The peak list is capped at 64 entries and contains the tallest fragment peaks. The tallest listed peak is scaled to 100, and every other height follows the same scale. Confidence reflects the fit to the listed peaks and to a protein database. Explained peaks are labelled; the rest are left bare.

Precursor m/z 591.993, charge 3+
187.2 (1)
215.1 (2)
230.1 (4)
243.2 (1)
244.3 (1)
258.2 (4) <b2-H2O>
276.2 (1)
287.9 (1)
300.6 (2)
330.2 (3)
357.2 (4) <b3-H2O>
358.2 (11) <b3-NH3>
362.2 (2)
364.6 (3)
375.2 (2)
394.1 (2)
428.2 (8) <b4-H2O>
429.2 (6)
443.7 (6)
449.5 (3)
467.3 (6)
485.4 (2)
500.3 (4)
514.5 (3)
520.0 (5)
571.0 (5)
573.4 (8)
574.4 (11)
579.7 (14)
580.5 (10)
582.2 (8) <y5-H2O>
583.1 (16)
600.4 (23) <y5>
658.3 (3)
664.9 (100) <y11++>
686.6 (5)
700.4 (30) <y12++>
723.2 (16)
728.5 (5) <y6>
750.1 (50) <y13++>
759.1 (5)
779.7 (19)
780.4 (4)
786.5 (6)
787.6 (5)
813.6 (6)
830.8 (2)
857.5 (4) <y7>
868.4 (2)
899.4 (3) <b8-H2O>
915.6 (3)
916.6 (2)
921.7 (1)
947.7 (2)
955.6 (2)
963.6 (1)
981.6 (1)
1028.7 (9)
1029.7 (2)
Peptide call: QFVAPFNLEKPSQIR [99%]
Theoretical neutral mass: 1772.9574 Da
Intensity explained: 53%
Backbone bonds with an ion: 6 of 14
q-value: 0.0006
From protein: Putative long chain fatty acid-CoA ligase VraA (NWMN_0123, A0A0H3K687)
Protein positions: 1087-1101
Neutral mass: 1772.957 Da

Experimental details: Sample from Staphylococcus aureus subsp. aureus str. Newman. Sample details: strain: Newman; material: cells; medium: chemically defined medium without methionine; treatment: methionine addition after methionine deprivation; dose: 10 mM methionine. The proteins underwent trypsin digestion. MS2 resolution: low (0.5 m/z tolerance).